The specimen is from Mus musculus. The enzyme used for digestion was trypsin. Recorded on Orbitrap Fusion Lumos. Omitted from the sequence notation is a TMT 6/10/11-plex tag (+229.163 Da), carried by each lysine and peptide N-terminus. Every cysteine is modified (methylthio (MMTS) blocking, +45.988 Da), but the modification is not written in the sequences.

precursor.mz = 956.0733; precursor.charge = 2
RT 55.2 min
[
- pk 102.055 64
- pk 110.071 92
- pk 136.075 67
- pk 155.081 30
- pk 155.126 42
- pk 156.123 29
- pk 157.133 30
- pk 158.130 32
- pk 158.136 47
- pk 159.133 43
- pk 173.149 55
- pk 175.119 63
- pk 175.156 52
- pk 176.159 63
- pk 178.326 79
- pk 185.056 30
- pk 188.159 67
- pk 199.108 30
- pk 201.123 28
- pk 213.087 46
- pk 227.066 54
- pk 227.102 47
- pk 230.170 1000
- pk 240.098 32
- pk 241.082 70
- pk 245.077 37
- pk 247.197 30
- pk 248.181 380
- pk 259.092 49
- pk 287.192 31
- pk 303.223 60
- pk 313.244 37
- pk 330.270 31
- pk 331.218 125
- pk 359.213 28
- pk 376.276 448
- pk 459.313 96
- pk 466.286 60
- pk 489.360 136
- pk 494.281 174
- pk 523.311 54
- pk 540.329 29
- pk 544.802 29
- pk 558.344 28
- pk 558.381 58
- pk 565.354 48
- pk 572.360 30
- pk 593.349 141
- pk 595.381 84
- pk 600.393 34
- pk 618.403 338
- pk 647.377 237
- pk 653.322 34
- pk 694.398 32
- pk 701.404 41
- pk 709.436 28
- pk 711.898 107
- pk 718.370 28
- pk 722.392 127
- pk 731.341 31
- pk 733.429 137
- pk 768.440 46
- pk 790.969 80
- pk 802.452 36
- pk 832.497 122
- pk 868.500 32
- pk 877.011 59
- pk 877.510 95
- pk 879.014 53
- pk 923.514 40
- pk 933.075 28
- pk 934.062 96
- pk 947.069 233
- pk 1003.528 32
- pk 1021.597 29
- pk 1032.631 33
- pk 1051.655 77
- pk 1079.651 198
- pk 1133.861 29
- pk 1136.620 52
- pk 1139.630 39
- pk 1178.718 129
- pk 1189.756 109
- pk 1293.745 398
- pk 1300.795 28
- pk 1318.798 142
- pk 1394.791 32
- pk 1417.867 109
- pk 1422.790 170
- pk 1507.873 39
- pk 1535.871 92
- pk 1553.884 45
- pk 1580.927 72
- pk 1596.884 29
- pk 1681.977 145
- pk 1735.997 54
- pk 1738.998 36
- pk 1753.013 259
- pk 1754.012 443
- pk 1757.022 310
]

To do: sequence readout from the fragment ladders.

The precursor ion (m/z 956.0733, charge 2+) has a neutral mass of 1910.132 Da.

y ladder from the C-terminus, baseline water + proton = 19.018:
y1 376.276: +357.258 = K(+229.16)
y2 489.360: +113.084 = L/I
y3 618.403: +129.043 = E
y4 733.429: +115.026 = D
y5 832.497: +99.068 = V
y6 1189.756: +357.259 = K(+229.16)
y7 1318.798: +129.042 = E
y8 1417.867: +99.069 = V
y9 1580.927: +163.060 = Y
What is left from the last y ion to MH+: 330.21 = T with the terminal +229.16

b-ion series, N-terminus onward, starting at 1.007 (a proton):
b1 331.218: +330.211 = T with the terminal +229.16
b2 494.281: +163.063 = Y
b3 593.349: +99.068 = V
b4 722.392: +129.043 = E
b5 1079.651: +357.259 = K(+229.16)
b6 1178.718: +99.067 = V
b7 1293.745: +115.027 = D
b8 1422.790: +129.045 = E
b9 1535.871: +113.081 = L/I
Interval from the last b ion to the full peptide (MH+ less H2O): 357.26 = K(+229.16)

Peptide matched to the spectrum: TYVEKVDELK, computed mass 1910.133 Da. The steps do not tell L from I, so the letters chosen there are not shown by the ladders.

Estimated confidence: near certain
Assignments:
| m/z | ion |
|---|---|
| 102.055 | imm E |
| 136.075 | imm Y |
| 227.066 | internal-DE-H2O |
| 230.170 | intact tag |
| 245.077 | internal-DE |
| 303.223 | a1 |
| 331.218 | b1 |
| 376.276 | y1 |
| 466.286 | a2 |
| 489.360 | y2 |
| 494.281 | b2 |
| 540.329 | b5++ |
| 565.354 | a3 |
| 572.360 | internal-KVD |
| 593.349 | b3 |
| 595.381 | y6++ |
| 600.393 | y3-H2O |
| 618.403 | y3 |
| 647.377 | b7++ |
| 694.398 | a4 |
| 701.404 | internal-EKVD |
| 709.436 | y8++ |
| 711.898 | b8++ |
| 722.392 | b4 |
| 733.429 | y4 |
| 768.440 | b9++ |
| 790.969 | y9++ |
| 832.497 | y5 |
| 947.069 | precursor-H2O++ |
| 1051.655 | a5 |
| 1079.651 | b5 |
| 1178.718 | b6 |
| 1189.756 | y6 |
| 1293.745 | b7 |
| 1300.795 | y7-H2O |
| 1318.798 | y7 |
| 1394.791 | a8 |
| 1417.867 | y8 |
| 1422.790 | b8 |
| 1507.873 | a9 |
| 1535.871 | b9 |
| 1580.927 | y9 |